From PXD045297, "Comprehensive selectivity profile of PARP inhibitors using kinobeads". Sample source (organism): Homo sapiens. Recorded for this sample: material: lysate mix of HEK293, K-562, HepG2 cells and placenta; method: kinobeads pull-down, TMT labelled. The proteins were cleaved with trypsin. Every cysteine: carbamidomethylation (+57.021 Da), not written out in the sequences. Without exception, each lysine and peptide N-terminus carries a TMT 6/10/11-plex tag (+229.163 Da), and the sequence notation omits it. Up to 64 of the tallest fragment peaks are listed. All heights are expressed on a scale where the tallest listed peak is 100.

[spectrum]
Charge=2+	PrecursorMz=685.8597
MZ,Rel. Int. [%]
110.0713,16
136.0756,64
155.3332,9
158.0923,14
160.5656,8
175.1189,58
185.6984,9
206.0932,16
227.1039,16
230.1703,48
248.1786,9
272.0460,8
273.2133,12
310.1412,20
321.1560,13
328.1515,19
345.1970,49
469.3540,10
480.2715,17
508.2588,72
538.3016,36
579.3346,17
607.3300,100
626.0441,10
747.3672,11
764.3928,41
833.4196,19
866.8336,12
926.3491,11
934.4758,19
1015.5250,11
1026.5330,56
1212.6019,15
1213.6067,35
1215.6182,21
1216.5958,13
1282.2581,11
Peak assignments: 607.3300 is b(3), 508.2588 is b(2), 136.0756 is imm. Y, 175.1189 is y(1), 1026.5330 is y(8), 345.1970 is b(1), 230.1703 is whole tag, 764.3928 is y(6), 538.3016 is y(4), 310.1412 is internal-PET-H2O, 934.4758 is b(6), 328.1515 is internal-PET, 833.4196 is b(5), 579.3346 is a(3), 480.2715 is a(2), 227.1039 is internal-PE, 158.0923 is y(1)-NH3, 321.1560 is y(2)-NH3, 1015.5250 is b(7)-H2O, 747.3672 is y(6)-NH3
Best hit: DYVPETVYR (99%)
Modified residues: only the fixed ones
Theoretical neutral mass: 1369.7081 Da
Matched intensity: 76%
Organism: Homo sapiens
Neutral mass: 1369.705 Da